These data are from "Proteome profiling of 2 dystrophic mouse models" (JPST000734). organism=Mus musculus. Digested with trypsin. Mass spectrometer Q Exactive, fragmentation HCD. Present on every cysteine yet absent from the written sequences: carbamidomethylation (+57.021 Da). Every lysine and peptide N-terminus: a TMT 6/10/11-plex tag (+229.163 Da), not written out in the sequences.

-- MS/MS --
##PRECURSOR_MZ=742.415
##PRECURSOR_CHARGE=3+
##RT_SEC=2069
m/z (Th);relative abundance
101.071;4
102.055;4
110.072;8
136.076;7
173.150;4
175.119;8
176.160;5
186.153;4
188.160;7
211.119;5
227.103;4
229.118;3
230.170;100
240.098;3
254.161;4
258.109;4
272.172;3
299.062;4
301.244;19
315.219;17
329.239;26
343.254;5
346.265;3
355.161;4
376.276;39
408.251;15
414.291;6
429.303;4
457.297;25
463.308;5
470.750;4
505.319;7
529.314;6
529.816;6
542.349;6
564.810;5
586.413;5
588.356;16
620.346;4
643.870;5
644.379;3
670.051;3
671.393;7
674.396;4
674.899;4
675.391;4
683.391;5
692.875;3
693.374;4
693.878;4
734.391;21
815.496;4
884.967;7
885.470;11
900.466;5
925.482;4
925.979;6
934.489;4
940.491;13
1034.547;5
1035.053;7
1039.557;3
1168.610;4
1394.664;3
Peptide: VQPEQEVEIEARPDK [very high, 99%]
Modifications: only the fixed ones | Molecular formula: C91[13C]8H163N23[15N]2O32 | Intensity explained: 59% | Cleavages seen: 9 of 14 | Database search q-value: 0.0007 | Source protein: KN motif and ankyrin repeat domain-containing protein 3 (Kank3, Q9Z1P7) | Neutral mass: 2224.223 Da | Residues the ladder does not order: P3-E4, Q5-E6, I9-E10, A11-R12, P13-D14
Annotated peaks: {"y(1)": 376.276, "y(3)": 588.356, "y(5)": 815.496, "y(5)^2": 408.251, "y(7)^2": 529.314, "y(13)^2": 884.967, "b(1)": 329.239, "b(2)": 457.297, "b(4)": 683.391, "b(6)": 940.491, "b(7)": 1039.557, "b(8)": 1168.610, "b(14)^2": 925.482, "a(1)": 301.244, "a(2)": 429.303, "QPE internal": 355.161, "imm Q": 101.071, "imm E": 102.055, "tag ion": 230.170, "y(7)^2 M+1": 529.816, "y(13)^2 M+1": 885.470, "b(14)^2 M+1": 925.979}